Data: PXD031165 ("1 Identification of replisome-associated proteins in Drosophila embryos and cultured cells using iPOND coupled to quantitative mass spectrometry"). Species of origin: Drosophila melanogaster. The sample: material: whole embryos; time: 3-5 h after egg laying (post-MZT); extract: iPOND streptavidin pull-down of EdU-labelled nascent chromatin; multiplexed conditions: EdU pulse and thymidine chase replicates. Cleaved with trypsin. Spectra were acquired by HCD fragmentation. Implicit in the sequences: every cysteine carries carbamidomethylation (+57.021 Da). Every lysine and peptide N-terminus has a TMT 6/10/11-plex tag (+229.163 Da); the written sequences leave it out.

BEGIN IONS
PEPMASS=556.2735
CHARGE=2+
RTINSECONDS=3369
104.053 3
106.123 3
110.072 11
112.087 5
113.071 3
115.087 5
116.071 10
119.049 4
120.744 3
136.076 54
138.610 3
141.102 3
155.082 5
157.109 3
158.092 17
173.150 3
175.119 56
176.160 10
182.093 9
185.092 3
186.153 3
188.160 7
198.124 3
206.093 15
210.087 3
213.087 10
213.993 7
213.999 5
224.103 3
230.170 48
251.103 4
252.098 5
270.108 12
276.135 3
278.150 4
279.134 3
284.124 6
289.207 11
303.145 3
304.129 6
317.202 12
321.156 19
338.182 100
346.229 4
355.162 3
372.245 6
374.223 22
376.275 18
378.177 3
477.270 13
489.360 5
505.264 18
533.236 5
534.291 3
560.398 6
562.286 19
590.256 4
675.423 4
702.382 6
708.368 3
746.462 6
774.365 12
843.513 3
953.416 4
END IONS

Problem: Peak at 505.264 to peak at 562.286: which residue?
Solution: The interval measures 57.022 and matches glycine (G), residue mass 57.021.

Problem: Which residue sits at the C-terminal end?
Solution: Arginine, symbol R.

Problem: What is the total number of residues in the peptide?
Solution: A total of 8 residues.

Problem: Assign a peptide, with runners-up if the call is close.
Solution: SGMGPDYR
Estimated confidence: 99%

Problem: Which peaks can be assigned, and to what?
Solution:
338.182: y2
175.119: y1
136.076: imm(Y)
230.170: intact tag
374.223: b2
562.286: b4
321.156: y2-NH3
505.264: b3
158.092: y1-NH3
477.270: a3
774.365: b6
270.108: int. GPD
317.202: b1
289.207: a1
213.087: int. PD
112.087: imm(R-NH3)
155.082: int. GP
533.236: y4-NH3
346.229: a2
590.256: y5-NH3
534.291: a4
104.053: imm(M)
185.092: int. PD-CO
157.109: y1-H2O